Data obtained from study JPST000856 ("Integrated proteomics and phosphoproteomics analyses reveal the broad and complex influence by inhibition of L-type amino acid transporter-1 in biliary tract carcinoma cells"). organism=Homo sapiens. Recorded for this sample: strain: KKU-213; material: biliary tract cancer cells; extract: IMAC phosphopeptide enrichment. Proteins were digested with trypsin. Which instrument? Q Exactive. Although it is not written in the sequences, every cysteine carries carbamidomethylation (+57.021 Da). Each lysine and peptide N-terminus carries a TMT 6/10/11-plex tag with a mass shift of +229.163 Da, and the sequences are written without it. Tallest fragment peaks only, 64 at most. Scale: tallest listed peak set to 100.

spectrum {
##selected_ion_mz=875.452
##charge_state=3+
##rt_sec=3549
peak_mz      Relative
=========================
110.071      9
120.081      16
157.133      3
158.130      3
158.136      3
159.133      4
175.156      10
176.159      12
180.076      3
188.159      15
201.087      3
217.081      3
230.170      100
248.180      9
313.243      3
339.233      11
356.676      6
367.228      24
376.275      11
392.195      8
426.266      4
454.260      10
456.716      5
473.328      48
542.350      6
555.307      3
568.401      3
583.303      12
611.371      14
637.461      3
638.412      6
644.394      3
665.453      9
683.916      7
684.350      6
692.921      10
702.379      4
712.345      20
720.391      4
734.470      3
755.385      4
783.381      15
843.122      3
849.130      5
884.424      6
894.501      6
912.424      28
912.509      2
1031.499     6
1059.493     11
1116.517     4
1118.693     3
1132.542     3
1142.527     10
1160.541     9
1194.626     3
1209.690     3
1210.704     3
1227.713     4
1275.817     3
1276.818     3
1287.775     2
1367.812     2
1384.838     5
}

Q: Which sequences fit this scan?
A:
- HSEEAEFT[+79.9663]PPLKCSPK, 98%

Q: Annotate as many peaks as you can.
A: 110.07 (imm(H)), 120.08 (imm(F)), 201.09 (internal EA), 217.08 (internal SE), 230.17 (intact tag), 339.23 (a1), 356.68 (b4^2+), 367.23 (b1), 376.28 (y1), 392.20 (b5^2+), 426.27 (a2), 454.26 (b2), 456.72 (b6^2+), 473.33 (y2), 542.35 (y3-H2O), 555.31 (a3), 568.40 (internal PLK), 583.30 (b3), 644.39 (y7^2+), 665.45 (internal PPLK), 683.92 (y8-H2O^2+), 684.35 (a4), 692.92 (y8^2+), 702.38 (y4-H2O), 712.35 (b4), 720.39 (y4), 755.39 (a5), 783.38 (b5), 884.42 (a6), 912.42 (b6), 1031.50 (a7), 1059.49 (b7), 1116.52 (b15-NH3^2+), 1142.53 (b8-H3PO4), 1287.78 (y7), 1367.81 (y8-NH3), 1384.84 (y8)